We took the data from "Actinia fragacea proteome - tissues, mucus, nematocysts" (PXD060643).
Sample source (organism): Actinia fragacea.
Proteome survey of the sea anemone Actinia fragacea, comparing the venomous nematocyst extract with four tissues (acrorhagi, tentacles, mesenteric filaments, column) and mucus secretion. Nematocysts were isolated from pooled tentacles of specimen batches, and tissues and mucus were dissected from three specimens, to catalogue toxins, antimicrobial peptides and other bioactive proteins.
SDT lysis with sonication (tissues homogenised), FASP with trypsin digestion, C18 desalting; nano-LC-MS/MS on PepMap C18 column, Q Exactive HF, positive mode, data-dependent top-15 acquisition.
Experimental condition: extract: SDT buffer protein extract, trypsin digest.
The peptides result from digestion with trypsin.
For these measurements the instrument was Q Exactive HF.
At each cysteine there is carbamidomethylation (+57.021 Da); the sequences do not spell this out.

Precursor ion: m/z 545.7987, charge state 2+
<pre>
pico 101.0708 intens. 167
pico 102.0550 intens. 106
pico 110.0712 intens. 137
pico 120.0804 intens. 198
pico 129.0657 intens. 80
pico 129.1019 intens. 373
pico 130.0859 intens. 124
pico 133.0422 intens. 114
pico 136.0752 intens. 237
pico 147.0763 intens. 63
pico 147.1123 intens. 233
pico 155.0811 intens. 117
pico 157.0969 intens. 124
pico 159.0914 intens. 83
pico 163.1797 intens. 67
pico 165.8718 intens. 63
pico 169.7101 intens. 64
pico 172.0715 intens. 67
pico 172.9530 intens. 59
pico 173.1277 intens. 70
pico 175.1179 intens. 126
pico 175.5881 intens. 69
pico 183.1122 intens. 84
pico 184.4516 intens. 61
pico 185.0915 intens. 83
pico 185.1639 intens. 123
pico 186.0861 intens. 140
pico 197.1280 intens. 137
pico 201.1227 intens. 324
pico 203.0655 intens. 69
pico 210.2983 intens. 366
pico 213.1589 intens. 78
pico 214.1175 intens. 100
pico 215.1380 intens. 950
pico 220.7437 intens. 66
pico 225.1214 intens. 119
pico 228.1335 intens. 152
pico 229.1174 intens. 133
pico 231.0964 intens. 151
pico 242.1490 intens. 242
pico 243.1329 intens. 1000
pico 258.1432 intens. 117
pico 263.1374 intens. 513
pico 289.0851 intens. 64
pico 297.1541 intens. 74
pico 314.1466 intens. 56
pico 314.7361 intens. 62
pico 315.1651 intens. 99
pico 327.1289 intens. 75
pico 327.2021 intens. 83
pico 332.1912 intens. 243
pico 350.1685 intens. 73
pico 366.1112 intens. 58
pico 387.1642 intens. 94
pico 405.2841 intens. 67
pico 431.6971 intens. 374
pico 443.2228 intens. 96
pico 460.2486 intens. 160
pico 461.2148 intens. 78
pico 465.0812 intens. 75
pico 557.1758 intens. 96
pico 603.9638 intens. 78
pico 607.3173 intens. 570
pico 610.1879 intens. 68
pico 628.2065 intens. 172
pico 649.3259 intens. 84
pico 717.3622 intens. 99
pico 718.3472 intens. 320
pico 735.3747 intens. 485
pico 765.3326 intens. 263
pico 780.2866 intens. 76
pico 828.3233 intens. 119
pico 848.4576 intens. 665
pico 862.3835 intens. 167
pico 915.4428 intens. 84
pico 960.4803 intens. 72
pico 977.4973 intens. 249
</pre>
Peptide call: LEIQFQGQK
Match probability: 0.99
PTMs: none
Molecular formula: C49H79N13O15
Precursor error: +0.9 ppm
Bond coverage: 7 of 8
Protein: Uncharacterized protein LOC116293578 (LOC116293578, A0A6P8HWC7)
Location: 1407-1415
Order taken from the database: G7-Q8
Identified fragments:
imm(Q)	101.0708
imm(E)	102.0550
imm(F)	120.0804
y1-H2O+	129.1019
y1-NH3+	130.0859
y1+	147.1123
internal QG	186.0861
a2+	215.1380
b2-H2O+	225.1214
internal IQ	242.1490
b2+	243.1329
y2-NH3+	258.1432
internal QGQ	314.1466
y3-NH3+	315.1651
y3+	332.1912
y4-NH3+	443.2228
y4+	460.2486
internal QFQG	461.2148
y5+	607.3173
y6-NH3+	718.3472
y6+	735.3747
y7+	848.4576
y8-NH3+	960.4803
y8+	977.4973